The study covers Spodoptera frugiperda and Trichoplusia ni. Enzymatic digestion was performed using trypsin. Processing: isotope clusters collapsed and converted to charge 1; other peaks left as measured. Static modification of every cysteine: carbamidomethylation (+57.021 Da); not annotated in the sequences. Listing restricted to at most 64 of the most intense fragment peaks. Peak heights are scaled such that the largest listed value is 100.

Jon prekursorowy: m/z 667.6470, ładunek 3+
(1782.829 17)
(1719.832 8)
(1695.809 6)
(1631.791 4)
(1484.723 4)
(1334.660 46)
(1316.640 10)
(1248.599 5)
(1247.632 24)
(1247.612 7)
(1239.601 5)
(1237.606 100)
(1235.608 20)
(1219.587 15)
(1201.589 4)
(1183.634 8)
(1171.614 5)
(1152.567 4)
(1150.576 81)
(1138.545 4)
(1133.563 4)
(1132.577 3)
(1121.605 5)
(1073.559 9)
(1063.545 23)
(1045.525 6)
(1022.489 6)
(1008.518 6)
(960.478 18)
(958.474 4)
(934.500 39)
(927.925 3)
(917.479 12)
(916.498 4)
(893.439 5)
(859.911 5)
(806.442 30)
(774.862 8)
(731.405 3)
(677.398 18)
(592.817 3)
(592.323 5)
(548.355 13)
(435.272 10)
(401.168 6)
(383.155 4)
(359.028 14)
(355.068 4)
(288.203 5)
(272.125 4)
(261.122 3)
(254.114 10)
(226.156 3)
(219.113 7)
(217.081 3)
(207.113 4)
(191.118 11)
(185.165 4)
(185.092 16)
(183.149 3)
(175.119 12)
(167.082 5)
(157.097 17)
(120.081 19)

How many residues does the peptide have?
Peptide length = 17 residues.

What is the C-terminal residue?
R, arginine.

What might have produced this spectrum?
FASFGEDPKEEVM[+15.9949]TLER 99%

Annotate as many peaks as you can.
175.119 (y1) | 893.439 (y7) | 1022.489 (y8) | 1150.576 (y9) | 1247.632 (y10) | 774.862 (y13++) | 1695.809 (y14) | 1782.829 (y15) | 219.113 (b2) | 1132.577 (y9-H2O) | 1133.563 (y9-NH3) | 1183.634 (y10-CH4SO) | 1484.723 (y13-CH4SO) | 1631.791 (y14-CH4SO) | 191.118 (a2) | 120.081 (immonium F)

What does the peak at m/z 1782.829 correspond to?
That peak, m/z 1782.829, is y15: the last 15 residues (SFGEDPKEEVMTLER), charge 1+.